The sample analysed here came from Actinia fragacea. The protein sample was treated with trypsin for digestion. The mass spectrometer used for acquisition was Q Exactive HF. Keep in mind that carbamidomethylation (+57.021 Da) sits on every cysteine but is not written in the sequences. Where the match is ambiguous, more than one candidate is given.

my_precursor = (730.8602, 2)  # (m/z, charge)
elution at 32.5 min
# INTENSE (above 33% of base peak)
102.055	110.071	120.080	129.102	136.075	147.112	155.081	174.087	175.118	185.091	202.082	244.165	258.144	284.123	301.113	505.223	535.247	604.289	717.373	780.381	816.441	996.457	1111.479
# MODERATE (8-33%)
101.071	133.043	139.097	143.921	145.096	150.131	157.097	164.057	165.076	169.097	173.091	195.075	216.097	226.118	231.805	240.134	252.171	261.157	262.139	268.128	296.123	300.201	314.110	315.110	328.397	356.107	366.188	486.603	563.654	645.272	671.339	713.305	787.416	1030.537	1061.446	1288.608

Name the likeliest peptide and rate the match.
ATEEDVVIVNEDK 0.99

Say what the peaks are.
147.11 is y1+ | 262.14 is y2+ | 505.22 is y4+ | 604.29 is y5+ | 717.37 is y6+ | 816.44 is y7+ | 1030.54 is y9+ | 173.09 is b2+ | 645.27 is b6+ | 129.10 is y1-H2O+ | 155.08 is b2-H2O+ | 284.12 is b3-H2O+ | 145.10 is a2+ | 102.06 is imm(E)

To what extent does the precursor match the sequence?
The expected m/z is 730.8594, making the error +1.1 ppm.

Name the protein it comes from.
Uncharacterized protein LOC116294019 (LOC116294019, A0A6P8HLZ1, Actinia tenebrosa), residues 335 to 347.

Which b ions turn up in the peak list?
b2 and b6.

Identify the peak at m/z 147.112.
m/z 147.112 = y1+; the last residue (K), charge 1+.